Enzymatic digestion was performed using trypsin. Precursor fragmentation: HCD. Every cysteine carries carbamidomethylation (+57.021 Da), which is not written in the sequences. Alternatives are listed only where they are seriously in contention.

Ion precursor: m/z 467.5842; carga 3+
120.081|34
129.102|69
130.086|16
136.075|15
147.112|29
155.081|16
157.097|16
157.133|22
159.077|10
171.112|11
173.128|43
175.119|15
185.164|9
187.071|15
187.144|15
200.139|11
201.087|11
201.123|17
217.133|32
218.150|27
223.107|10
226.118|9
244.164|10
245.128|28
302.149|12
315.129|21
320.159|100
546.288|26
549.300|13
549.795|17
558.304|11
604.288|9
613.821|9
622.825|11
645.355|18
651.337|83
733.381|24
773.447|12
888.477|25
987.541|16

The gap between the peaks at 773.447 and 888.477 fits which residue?
Subtraction gives 115.030, which matches the residue mass of aspartate (D) (115.027).

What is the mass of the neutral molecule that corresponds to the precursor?
1399.731 Da, the result of (m/z minus 1.00728) times 3.

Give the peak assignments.
a2 129.10, y1-NH3 130.09, y1 147.11, b2 157.10, internal GE-CO 159.08, internal VA 171.11, internal GE 187.07, y2-H2O 200.14, internal EA 201.09, y2-NH3 201.12, y2 218.15, internal GEQ 315.13, y5 546.29, y10-H2O 2+ 549.30, y10-NH3 2+ 549.80, y10 2+ 558.30, y11-H2O 2+ 613.82, y11 2+ 622.83, y6 645.36, y12 2+ 651.34, y7 773.45, y8 888.48, y9 987.54

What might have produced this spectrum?
VGEQVDKVAQEAK
Conf.: secure, 99%

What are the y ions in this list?
y1, y2, y5, y6, y7, y8, y9, y10, y11 and y12.

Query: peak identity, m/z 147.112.
The peak at m/z 147.112 comes from y1, that is, the last residue (K), charge 1+.

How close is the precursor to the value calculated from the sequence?
The calculated m/z equals 467.5842; accordingly, the error equals 0.0 ppm.